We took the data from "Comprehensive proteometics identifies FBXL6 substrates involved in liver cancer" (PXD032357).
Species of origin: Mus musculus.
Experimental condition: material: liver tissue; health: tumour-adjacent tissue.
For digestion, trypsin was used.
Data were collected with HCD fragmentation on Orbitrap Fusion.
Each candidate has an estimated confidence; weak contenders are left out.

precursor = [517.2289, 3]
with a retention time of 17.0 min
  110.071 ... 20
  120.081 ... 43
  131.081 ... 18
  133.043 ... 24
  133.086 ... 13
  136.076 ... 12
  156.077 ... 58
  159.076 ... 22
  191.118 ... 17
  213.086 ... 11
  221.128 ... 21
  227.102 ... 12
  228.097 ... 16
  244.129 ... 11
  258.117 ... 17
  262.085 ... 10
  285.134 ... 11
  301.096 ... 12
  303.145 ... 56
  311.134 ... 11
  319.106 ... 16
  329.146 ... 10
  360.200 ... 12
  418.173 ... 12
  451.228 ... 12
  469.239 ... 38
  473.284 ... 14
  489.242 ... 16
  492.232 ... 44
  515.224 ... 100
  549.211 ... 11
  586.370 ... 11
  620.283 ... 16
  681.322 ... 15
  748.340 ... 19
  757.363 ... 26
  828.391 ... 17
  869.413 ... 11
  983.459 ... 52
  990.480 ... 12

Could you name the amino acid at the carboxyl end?
H, that is, histidine.

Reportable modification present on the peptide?
Yes. Modification(s): carbamidomethylation on C3 and a diglycine remnant of ubiquitin on K8.

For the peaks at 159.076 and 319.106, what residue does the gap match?
It works out to 160.030, which fits cysteine (C) with carbamidomethylation (residue mass 160.031).

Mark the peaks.
515.224 [y4], 156.077 [y1], 303.145 [y2], 983.459 [y7], 492.232 [y7++], 120.081 [imm. F], 469.239 [int(PEK[GG])], 757.363 [y5], 133.043 [imm. C(cam)], 159.076 [b2], 110.071 [imm. H], 131.081 [a2], 258.117 [y4++], 828.391 [int(PEK[GG]PDF)], 319.106 [b3], 681.322 [int(PEK[GG]PD)], 451.228 [int(PEK[GG]-H2O)], 301.096 [b3-H2O], 227.102 [int(PE)], 418.173 [y3], 285.134 [y2-H2O], 213.086 [int(PD)], 549.211 [b5-H2O], 262.085 [int(C[Carbamidomethyl]T)]

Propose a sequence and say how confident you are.
TGC[Carbamidomethyl]TFPEK[GG]PDFH
Certainty: near certain, 99%

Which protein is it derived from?
Adenosine kinase (Adk, P55264), residues 350 to 361.